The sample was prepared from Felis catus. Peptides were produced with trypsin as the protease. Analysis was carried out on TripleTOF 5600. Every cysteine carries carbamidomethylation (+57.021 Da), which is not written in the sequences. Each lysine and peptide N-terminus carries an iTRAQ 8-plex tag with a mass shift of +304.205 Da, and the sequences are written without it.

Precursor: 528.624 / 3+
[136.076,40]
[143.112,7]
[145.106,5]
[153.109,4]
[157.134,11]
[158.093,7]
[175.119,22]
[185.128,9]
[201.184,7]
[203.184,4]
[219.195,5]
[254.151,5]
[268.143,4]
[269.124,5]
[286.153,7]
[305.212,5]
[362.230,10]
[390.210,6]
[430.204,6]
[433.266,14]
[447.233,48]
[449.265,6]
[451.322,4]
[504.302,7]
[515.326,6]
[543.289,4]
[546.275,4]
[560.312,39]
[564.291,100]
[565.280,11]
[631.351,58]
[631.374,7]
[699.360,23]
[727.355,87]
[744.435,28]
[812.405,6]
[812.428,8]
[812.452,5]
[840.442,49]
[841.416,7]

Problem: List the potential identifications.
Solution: GSDYLIALGSQR [99%]

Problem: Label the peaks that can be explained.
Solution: 136.08 (Imm-Y) | 157.13 (int IA-CO) | 158.09 (y1-NH3) | 175.12 (y1) | 185.13 (int IA) | 286.15 (y2-NH3) | 305.21 (whole tag) | 362.23 (b1) | 390.21 (y3) | 430.20 (y4-NH3) | 447.23 (y4) | 449.27 (b2) | 543.29 (y5-NH3) | 546.28 (b3-H2O) | 560.31 (y5) | 564.29 (b3) | 631.35 (y6) | 699.36 (a4) | 727.36 (b4) | 744.44 (y7) | 840.44 (b5)

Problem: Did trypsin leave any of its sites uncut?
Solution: No.

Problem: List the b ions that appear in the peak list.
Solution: b1, b2, b3, b4 and b5.

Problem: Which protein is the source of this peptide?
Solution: Pyridoxal kinase (PDXK, A0ABI7XNQ4), residues 195 to 206.